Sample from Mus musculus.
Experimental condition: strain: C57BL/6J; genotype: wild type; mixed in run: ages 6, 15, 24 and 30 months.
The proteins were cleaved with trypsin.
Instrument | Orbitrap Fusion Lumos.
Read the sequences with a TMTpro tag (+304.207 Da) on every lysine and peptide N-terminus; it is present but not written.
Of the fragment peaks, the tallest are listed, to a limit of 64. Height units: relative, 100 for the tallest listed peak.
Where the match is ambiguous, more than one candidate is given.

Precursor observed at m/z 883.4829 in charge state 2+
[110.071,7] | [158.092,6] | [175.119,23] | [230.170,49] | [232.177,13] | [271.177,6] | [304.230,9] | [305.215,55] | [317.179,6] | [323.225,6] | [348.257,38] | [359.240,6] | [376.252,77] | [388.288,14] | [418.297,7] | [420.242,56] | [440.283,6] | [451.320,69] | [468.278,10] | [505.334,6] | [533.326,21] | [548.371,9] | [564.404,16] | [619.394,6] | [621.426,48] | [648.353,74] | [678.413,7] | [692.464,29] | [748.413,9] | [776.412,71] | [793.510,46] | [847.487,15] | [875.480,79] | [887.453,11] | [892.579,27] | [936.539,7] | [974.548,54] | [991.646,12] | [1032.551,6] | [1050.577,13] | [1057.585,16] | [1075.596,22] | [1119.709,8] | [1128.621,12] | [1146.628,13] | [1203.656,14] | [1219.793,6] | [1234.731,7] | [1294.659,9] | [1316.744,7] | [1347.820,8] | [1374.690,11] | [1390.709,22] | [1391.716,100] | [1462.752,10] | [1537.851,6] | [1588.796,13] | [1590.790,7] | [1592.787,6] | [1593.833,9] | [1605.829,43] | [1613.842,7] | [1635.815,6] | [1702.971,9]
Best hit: APNENGPYFLALR 99%
Molecular formula: C75[13C]7H125N19[15N]2O22 | Error: +1.6 ppm | Intensity explained: 19% | Cleavages seen: 7 of 12 | Species: Mus musculus
Annotated peaks: y1-NH3 = 158.092 | y1 = 175.119 | y2-NH3 = 271.177 | tag ion = 305.215 | a1 = 348.257 | y3 = 359.240 | b1 = 376.252 | y5 = 619.394 | b6 = 887.453 | y8 = 936.539 | y9 = 1050.577 | y12 = 1390.709